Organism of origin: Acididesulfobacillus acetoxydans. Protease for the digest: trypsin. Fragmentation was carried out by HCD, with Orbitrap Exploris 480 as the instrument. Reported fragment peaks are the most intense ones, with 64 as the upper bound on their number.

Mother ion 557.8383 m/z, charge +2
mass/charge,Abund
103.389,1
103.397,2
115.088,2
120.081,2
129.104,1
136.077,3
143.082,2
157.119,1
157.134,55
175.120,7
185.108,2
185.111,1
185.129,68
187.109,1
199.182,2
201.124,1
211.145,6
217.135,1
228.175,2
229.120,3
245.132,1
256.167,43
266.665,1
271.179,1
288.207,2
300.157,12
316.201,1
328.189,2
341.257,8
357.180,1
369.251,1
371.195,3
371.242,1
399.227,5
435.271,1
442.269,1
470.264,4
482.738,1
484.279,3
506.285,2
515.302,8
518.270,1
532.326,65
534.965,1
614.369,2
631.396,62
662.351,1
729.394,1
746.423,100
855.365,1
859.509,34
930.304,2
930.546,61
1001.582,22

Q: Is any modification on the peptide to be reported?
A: Nope.

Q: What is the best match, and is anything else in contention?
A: LAAIDVPFLR
Confidence: 0.99

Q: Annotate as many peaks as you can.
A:
  115.088 AA-CO internal
  120.081 imm(F)
  143.082 AA internal
  157.134 a_2
  175.120 y_1
  185.129 b_2
  201.124 ID-CO internal
  228.175 a_3
  229.120 ID internal
  256.167 b_3
  271.179 y_2-NH3
  288.207 y_2
  300.157 AID internal
  316.201 y_5++
  328.189 IDV internal
  341.257 a_4
  369.251 b_4
  371.195 AAID internal
  399.227 AIDV internal
  435.271 y_3
  484.279 b_5
  515.302 y_4-NH3
  532.326 y_4
  614.369 y_5-NH3
  631.396 y_5
  729.394 y_6-NH3
  746.423 y_6
  859.509 y_7
  930.546 y_8
  1001.582 y_9

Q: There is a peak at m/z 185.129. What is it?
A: m/z 185.129 is due to b_2, that is, the first 2 residues (LA), charge 1+.

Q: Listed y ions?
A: y1, y2, y3, y4, y5, y6, y7, y8 and y9.

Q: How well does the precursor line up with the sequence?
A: Using the theoretical m/z of 557.8346, one obtains an error of +6.6 ppm.